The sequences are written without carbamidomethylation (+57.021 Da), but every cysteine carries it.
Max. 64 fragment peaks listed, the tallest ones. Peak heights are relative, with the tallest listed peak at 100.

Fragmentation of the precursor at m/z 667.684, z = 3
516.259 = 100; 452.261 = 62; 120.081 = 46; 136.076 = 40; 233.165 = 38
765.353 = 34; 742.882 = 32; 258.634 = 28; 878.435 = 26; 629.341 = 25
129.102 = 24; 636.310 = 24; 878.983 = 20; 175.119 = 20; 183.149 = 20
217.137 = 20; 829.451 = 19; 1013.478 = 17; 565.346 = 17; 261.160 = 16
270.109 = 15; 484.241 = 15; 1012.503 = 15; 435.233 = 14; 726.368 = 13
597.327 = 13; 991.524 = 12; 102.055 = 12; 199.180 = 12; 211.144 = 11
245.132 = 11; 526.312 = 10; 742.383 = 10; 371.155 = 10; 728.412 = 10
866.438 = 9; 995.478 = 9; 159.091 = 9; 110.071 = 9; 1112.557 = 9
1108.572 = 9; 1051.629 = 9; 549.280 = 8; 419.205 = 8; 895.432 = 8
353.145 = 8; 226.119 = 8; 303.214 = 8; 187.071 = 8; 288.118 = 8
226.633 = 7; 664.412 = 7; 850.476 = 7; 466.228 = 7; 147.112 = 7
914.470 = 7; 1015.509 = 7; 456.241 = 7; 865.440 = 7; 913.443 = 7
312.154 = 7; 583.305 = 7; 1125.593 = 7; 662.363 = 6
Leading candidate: IFPGDTILETGEVIPPM[+15.9949]R
Reliability: strong
Modified residues: oxidation on M17
Formula: C90H145N21O28S
Calculated monoisotopic mass: 2000.0289 Da
Matched intensity: 46%
Bond coverage: 7 of 17
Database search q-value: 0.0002
Protein's organism: Mus musculus
Neutral mass: 2000.030 Da
Matched peaks: immonium E 102.055, immonium F 120.081, y1 175.119, y4-CH4SO²⁺ 226.633, a2 233.165, y4²⁺ 258.634, b2 261.160, PGD internal 270.109, ETG internal 288.118, PGDT internal 371.155, y3 419.205, y4-CH4SO 452.261, PGDTI internal 484.241, y4 516.259, y5-CH4SO 565.346, PGDTIL internal 597.327, y5 629.341, y6-CH4SO 664.412, y6 728.412, y8-CH4SO 850.476, y8 914.470
Probably mixed in: KDPELWGSVLLESNPYR, 3+, precursor 668.35. Ions: y3 435.233, y4 549.280, b5 583.305, y5 636.310, y6 765.353, y7 878.435, b8 913.443, y8 991.524, b9 1012.503, b10 1125.593

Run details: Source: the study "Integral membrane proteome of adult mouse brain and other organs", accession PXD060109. organism=Mus musculus. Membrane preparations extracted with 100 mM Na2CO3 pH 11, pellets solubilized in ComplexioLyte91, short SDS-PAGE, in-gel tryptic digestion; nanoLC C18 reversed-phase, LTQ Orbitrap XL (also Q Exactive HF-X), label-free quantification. Experimental condition: genotype: wild type; material: kidney; extract: integral membrane fraction (carbonate-extracted); time: adult. The protein sample was treated with trypsin for digestion.